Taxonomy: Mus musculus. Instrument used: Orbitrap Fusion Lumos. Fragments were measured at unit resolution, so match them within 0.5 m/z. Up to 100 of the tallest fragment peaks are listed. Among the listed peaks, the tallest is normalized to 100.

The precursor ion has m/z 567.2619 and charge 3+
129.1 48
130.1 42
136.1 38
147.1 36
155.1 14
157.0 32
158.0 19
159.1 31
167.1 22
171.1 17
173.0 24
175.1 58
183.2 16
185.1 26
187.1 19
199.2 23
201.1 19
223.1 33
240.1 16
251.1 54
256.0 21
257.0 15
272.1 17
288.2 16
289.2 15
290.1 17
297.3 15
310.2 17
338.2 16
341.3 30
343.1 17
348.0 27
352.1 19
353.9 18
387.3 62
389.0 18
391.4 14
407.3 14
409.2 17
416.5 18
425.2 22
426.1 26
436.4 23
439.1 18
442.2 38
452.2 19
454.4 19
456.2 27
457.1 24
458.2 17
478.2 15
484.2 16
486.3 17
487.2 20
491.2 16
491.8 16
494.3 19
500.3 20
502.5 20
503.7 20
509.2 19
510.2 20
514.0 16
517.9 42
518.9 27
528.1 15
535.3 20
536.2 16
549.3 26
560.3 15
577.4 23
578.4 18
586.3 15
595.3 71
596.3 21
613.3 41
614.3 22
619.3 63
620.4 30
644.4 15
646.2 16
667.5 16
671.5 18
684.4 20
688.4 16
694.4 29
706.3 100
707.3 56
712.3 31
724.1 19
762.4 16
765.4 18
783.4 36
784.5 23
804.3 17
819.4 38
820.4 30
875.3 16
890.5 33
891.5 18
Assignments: y1 175.1; y2 290.1; y3 387.3; y6 804.3; b2 251.1; b3 338.2; b4 425.2; b6 613.3; b7 712.3; b8 783.4; y1-18 157.0; y2-18 272.1; y4-98 456.2; y5-98 619.3; b5-18 494.3; a2 223.1; a3 or y5-98(2+) 310.2; imm Y 136.1; b6 M+1 614.3; y5-98 M+1 620.4; b8 M+1 784.5
Likeliest peptide: HLSSSTVAISYS[Phospho]PDR
Estimated confidence: high
Modifications: phosphorylation on S12
Protein: MAP7 domain-containing protein 2 (Map7d2, A2AG50)
Precursor neutral mass: 1698.764 Da